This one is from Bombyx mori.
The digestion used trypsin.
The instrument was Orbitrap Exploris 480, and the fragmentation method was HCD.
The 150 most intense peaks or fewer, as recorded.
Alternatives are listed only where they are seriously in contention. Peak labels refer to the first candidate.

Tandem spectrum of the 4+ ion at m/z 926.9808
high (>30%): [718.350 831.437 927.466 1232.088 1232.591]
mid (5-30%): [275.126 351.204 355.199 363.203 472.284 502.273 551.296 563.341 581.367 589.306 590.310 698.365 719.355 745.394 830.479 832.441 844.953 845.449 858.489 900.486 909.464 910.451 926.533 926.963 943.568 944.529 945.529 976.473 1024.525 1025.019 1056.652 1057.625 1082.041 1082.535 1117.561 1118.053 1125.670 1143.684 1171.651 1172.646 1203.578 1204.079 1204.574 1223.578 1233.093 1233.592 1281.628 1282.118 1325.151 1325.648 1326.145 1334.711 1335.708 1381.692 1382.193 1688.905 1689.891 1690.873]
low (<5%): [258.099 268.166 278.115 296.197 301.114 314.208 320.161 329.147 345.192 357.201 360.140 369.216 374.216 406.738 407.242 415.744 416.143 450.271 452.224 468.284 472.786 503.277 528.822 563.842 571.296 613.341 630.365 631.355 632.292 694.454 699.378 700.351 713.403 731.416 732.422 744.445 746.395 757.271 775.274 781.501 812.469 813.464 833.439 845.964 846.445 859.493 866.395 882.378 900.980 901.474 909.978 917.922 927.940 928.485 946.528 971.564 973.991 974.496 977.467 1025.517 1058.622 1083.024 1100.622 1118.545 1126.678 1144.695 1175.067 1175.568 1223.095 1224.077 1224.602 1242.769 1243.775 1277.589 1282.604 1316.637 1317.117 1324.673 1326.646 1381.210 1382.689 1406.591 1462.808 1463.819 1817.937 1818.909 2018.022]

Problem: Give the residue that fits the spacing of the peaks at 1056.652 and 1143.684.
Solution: The observed gap, 87.032, agrees with the residue mass of serine (S), 87.032.

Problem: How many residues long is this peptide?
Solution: 34 residues long.

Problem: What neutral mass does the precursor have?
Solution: 3703.894 Da, i.e. (m/z − 1.00728) × 4.

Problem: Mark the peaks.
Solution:
int. PGL	268.166
int. YN	278.115
int. LTV-H2O	296.197
int. GGDA	301.114
int. LTV	314.208
int. VGGD	329.147
b3-H2O	345.192
int. PEK	355.199
b7-H2O++	357.201
int. TEE	360.140
b3	363.203
int. PGLT	369.216
y3	374.216
b8-H2O++	406.738
b8-H2O++ isotope	407.242
b8++	415.744
int. PGLTV	468.284
b9++	472.284
b9++ isotope	472.786
y4	502.273
y4 isotope	503.277
b10++	528.822
b11-H2O++	563.341
b11-H2O++ isotope	563.842
y5-H2O	571.296
int. PGLTVL	581.367
y5	589.306
y5 isotope	590.310
b6-NH3	613.341
b6	630.365
y6-H2O	700.351
b7-H2O	713.403
y6	718.350
y6 isotope	719.355
b7	731.416
b7 isotope	732.422
int. PEKYNL	745.394
int. PEKYNL isotope	746.395
b8-H2O	812.469
b8	830.479
y7	831.437
y7 isotope	832.441
y7 2nd isotope	833.439
y14++	844.953
y14++ isotope	845.449
y15-H2O++	900.486
y15-H2O++ isotope	900.980
y15++	909.464
b9	943.568
y8	944.529
y8 isotope	945.529
y8 2nd isotope	946.528
y16++	973.991
y16++ isotope	974.496
y17++	1024.525
y17++ isotope	1025.019
y17++ 2nd isotope	1025.517
b10	1056.652
y18++	1082.041
y18++ isotope	1082.535
y19++	1117.561
b11-H2O	1125.670
b11-H2O isotope	1126.678
b11	1143.684
b11 isotope	1144.695
y10	1171.651
y10 isotope	1172.646
y20++	1175.067
y20++ isotope	1175.568
y21++	1203.578
y21++ isotope	1204.079
y21++ 2nd isotope	1204.574
y22-H2O++	1223.095
y22-NH3++	1223.578
y22-NH3++ isotope	1224.077
y22++	1232.088
y22++ isotope	1232.591
y22++ 2nd isotope	1233.093
y22++ 3rd isotope	1233.592
b12	1242.769
b12 isotope	1243.775
y23++	1281.628
y23++ isotope	1282.118
y24-NH3++	1316.637
b25++	1324.673
y24++	1325.151
y24++ isotope	1325.648
y24++ 2nd isotope	1326.145
y24++ 3rd isotope	1326.646
y11	1334.711
y11 isotope	1335.708
b26++	1381.210
y25++	1381.692
y25++ isotope	1382.193
y25++ 2nd isotope	1382.689
y12	1462.808
y12 isotope	1463.819
y14	1688.905
y15	1817.937

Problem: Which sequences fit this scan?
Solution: AKYPGLTVLLSVGGDADTEEPEKYNLLLESQQAR
Confidence: 99%

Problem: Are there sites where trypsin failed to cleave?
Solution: 2, after K2 and K23.